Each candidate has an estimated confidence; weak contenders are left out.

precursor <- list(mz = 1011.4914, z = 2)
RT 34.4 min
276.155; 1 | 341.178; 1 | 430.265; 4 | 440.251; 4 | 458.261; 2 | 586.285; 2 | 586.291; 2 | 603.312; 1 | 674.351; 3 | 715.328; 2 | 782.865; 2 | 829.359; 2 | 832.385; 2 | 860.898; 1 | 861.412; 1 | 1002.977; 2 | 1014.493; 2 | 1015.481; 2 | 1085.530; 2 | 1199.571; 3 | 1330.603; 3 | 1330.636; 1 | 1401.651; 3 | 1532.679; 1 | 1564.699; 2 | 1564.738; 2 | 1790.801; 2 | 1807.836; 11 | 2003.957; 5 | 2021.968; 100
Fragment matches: 276.16 y2 | 586.29 y4 | 715.33 y5 | 829.36 y6 | 1014.49 y8 | 1085.53 y9 | 1199.57 y10 | 1330.60 y11 | 1401.65 y12 | 1564.70 y13 | 782.87 y13++ | 832.39 y14++ | 860.90 y15++ | 1807.84 y16 | 458.26 b5 | 1790.80 y16-NH3 | 341.18 b4-H2O | 440.25 b5-H2O | 603.31 b6-H2O | 674.35 b7-H2O | 430.27 a5 | 1002.98 p-NH3++ | 2021.97 p
Ranked matches:
1. TISGVYAMNAGKNEYFEK: 0.99
Elemental formula: C90H136N22O29S; Monoisotopic mass: 2020.9564 Da; Precursor error: +5.8 ppm; Explained intensity: 92%; Order taken from the database: T1-I2, G11-K12, Y15-F16, E17-K18

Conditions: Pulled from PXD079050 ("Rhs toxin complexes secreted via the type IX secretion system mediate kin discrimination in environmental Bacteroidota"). The sample under study is from Chryseobacterium nematophagum. Recorded for this sample: material: culture supernatant (secreted proteins); time: overnight culture; extract: TCA precipitation. Digested with trypsin. Instrument used: timsTOF HT.